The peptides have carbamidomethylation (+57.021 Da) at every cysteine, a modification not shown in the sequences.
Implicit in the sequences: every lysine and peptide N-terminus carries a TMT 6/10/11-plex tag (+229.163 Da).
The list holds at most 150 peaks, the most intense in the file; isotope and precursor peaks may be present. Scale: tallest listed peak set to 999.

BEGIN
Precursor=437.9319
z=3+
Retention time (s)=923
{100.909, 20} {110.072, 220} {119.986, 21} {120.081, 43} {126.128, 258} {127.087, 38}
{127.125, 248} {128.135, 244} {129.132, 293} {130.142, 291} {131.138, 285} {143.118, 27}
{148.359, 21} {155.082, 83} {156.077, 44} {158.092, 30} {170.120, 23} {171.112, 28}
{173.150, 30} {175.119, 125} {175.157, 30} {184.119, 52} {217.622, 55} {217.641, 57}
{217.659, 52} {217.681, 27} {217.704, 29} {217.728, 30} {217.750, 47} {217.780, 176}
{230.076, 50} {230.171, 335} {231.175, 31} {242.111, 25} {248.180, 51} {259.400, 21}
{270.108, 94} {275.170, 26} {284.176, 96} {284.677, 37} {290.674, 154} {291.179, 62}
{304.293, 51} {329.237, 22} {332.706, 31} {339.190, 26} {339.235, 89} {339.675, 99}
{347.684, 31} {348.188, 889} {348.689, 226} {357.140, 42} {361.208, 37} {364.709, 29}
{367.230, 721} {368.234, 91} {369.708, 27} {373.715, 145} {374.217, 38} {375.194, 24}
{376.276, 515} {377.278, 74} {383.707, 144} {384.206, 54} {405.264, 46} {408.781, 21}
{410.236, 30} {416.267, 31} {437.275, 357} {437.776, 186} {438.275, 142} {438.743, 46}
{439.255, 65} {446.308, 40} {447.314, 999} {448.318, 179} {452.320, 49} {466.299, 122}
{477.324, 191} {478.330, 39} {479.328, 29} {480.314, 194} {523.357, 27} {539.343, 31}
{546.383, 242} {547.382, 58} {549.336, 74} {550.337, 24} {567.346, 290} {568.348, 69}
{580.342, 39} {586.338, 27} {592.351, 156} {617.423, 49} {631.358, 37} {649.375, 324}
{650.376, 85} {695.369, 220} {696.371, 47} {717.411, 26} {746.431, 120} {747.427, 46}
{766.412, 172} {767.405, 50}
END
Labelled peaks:
H immonium: 110.072
reporter ion: 126.128
reporter ion: 127.125
reporter ion: 128.135
reporter ion: 129.132
reporter ion: 130.142
reporter ion: 131.138
internal AV-CO: 143.118
internal AV: 171.112
b1++: 184.119
internal ND: 230.076
cleaved tag: 230.171
cleaved tag M+1: 231.175
b3++: 290.674
b3++ M+1: 291.179
a1+: 339.235
b4-NH3++: 339.675
b4++: 348.188
b4++ M+1: 348.689
b1+: 367.230
b1+ M+1: 368.234
b5-NH3++: 375.194
y1+: 376.276
y1+ M+1: 377.278
b5++: 383.707
b5++ M+1: 384.206
y2+: 447.314
y2+ M+1: 448.318
b2+: 466.299
y3+: 546.383
y3+ M+1: 547.382
b3+: 580.342
y4+: 617.423
b4+: 695.369
b4+ M+1: 696.371
b5+: 766.412
Candidate peptides: {"HVNDAVAK": "99%"}
Modifications: only the fixed ones | Molecular formula: C52[13C]8H100N14[15N]2O16 | Mass error: +2.0 ppm | Matched intensity: 62% | Bonds covered: 7 of 7 | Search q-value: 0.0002

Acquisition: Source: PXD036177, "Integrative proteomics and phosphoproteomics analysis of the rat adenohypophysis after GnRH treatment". Source species: Rattus norvegicus. The protease here was trypsin. Spectra were recorded on Q Exactive HF using HCD fragmentation.